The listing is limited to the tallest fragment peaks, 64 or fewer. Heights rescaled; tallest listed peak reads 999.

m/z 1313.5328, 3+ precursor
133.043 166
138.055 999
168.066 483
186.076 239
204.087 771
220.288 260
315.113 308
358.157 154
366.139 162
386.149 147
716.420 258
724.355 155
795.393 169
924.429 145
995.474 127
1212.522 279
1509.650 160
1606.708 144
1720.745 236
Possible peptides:
1. C[Carbamidomethyl]PGC[Carbamidomethyl]GQGVQAGC[Carbamidomethyl]PGAC[Carbamidomethyl]VEEEDGGPPAEGC[Carbamidomethyl]AEAGGC[Carbamidomethyl]FRK, 60%
Measured neutral mass: 3937.577 Da
Interpreted peaks:
133.043: a1
315.113: b3
386.149: AGC[Carbamidomethyl]P internal
724.355: y6
795.393: y7
924.429: y8
995.474: y9
1212.522: y11
1509.650: y14
1606.708: y15
1720.745: y17

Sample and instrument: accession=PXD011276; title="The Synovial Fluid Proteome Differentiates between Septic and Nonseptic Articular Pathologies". The sample is from Equus caballus. The study profiles the equine synovial fluid proteome to find protein markers that separate septic from non-septic joint disease, and osteoarthritis from osteochondrosis. Synovial fluid from clinically diagnosed horses and from healthy abattoir joints was compared by label-free quantitative proteomics. The runs here cover the healthy, osteoarthritis and osteochondrosis groups. Experimental condition: material: synovial fluid; health: osteochondrosis; extract: ProteoMiner low-abundance protein enrichment, on-bead tryptic digest. Protease for the digest: trypsin. Acquired on Q Exactive.